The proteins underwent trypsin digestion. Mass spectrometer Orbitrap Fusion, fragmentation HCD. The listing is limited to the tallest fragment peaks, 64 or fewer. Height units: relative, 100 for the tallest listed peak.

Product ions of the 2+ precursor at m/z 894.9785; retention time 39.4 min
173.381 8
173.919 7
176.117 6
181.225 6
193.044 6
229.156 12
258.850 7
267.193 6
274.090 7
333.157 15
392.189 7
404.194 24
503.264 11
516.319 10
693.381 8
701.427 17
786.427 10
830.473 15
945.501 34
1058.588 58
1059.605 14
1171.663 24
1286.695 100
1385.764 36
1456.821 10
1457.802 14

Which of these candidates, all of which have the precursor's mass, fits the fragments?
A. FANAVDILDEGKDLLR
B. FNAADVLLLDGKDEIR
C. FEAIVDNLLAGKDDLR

A

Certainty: near certain, 99%
Fragment matches: 1286.695: y11, 1058.588: y9, 1385.764: y12, 945.501: y8, 1171.663: y10, 404.194: b4, 701.427: y6, 830.473: y7, 333.157: b3, 503.264: b5, 1456.821: y13, 516.319: y4, 693.381: y12^2